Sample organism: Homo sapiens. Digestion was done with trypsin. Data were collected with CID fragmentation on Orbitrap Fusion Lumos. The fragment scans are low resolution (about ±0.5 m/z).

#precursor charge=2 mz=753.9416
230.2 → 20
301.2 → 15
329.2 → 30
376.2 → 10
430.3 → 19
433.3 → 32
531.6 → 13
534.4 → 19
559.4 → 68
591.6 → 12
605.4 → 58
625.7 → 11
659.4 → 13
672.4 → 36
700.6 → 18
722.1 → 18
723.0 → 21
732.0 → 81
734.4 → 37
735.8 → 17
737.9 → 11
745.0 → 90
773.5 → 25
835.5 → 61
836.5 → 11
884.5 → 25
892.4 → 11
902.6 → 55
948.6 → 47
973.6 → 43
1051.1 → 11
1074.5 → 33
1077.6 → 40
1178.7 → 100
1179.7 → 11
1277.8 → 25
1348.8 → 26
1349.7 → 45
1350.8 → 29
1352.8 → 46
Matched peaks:
376.2  y1 +K(+229.16)
433.3  y2 +G
534.4  y3 +T
605.4  y4 +A
734.4  y5 +E
835.5  y6 +T
948.6  y7 +L
1077.6  y8 +E
1178.7  y9 +T
329.2  b1 +(+229.16)-V
430.3  b2 +T
559.4  b3 +E
672.4  b4 +L
773.5  b5 +T
902.6  b6 +E
973.6  b7 +A
1074.5  b8 +T
884.5  b6-H2O
301.2  a1
745.0  parent-H2O++
836.5  y6 iso1
1179.7  y9 iso1
Likeliest peptide: (+229.16)-VTELTEATGK(+229.16) - 99%
Calculated mass: 1505.8707 Da
Matched intensity: 67%
Bond coverage: 9 of 9
Protein: Caspase recruitment domain-containing protein 6 (CARD6, Q9BX69)
Organism: Homo sapiens
Observed mass: 1505.869 Da
Order not shown by the fragments: none